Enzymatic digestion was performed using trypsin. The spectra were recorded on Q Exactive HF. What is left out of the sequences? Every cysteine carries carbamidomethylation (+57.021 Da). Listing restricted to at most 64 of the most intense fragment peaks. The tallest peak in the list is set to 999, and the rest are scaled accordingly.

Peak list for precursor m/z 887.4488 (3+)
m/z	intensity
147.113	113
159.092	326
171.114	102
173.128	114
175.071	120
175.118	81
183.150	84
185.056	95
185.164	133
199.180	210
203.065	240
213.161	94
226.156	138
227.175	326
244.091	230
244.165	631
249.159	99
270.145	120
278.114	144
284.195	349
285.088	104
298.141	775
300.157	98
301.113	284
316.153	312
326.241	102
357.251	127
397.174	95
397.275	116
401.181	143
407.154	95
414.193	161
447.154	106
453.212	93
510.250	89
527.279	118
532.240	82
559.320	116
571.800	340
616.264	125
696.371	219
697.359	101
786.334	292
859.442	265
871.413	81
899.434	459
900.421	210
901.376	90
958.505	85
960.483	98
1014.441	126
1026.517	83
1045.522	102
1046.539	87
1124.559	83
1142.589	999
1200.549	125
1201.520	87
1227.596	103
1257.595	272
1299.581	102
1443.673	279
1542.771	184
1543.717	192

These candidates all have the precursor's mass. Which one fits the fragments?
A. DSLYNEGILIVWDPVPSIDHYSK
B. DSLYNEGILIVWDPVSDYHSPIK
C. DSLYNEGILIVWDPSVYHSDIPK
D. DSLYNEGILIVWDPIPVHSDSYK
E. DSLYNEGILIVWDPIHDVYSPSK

C
The number of matched b and y ions is 9 for A, 11 for B, 15 for C, 9 for D and 9 for E.

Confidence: 99%
Peak assignments: y10 1142.589, b3-H2O 298.141, y2 244.165, GIL internal 284.195, y10²⁺ 571.800, immonium W 159.092, IL internal 227.175, b3 316.153, NEG internal 301.113, y12 1443.673, y11 1257.595, y7 859.442, b2 203.065, y6 696.371, IL-CO internal 199.180, y13 1542.771, YN internal 278.114, VWD internal 401.181, y2-H2O 226.156, IV-CO internal 185.164, y3 357.251, a2 175.071, y5 559.320, y1 147.113, y9 1045.522, GI internal 171.114, EGI internal 300.157, b2-H2O 185.056, YNE internal 407.154, IV internal 213.161, HSDI internal 453.212, y8 958.505, y10-H2O 1124.559